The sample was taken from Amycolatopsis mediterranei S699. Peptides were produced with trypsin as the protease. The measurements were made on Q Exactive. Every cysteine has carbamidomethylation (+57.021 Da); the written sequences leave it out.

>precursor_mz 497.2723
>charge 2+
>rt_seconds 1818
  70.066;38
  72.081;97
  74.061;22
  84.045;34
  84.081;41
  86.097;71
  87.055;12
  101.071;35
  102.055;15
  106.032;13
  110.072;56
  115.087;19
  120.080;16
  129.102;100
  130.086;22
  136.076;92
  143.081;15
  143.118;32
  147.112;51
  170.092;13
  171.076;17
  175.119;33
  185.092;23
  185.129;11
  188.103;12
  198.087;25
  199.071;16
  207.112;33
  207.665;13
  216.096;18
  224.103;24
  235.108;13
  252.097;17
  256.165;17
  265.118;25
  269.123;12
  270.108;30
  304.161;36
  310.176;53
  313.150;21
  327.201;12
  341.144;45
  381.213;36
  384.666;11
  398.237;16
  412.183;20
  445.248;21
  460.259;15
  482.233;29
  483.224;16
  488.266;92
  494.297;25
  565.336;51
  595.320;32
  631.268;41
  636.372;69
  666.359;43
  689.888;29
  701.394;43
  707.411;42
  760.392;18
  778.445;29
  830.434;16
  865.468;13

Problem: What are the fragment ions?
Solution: y1 +K 147.112, y2 +Y 310.176, y3 +A 381.213, y4 +L 494.297, y5 +A 565.336, y6 +A 636.372, y7 +A 707.411, y8 +A 778.445, y9 +S 865.468, b2 +QS 216.096, y1-H2O 129.102, y1-NH3 130.086, b2-H2O 198.087, b2-NH3 199.071, b3-H2O 269.123, b3-NH3 270.108, b4-NH3 341.144, b5-NH3 412.183, b6-H2O 482.233, b6-NH3 483.224, b7-H2O 595.320, b8-H2O 666.359, a1 101.071, a2 188.103, precursor-H2O++ 488.266, internal AA-CO 115.087, internal AA 143.081, internal AL 185.129, internal AY-CO 207.112, internal AY 235.108, internal AAL 256.165, internal AAAL 327.201, imm(Q-NH3) 84.045, imm(K-NH3) 84.081, imm(L/I) 86.097, imm(Y) 136.076

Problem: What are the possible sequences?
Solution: QSAAAALAYK (99%)

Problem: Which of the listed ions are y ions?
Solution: y1, y2, y3, y4, y5, y6, y7, y8 and y9.

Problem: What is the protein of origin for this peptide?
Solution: Pyruvate dehydrogenase E1 component subunit alpha (RAM_38900, A0A9R0P4T5), residues 204 to 213.

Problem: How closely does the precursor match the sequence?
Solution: The deviation from the calculated m/z of 497.2718 is +1.0 ppm.

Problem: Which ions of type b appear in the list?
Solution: b2.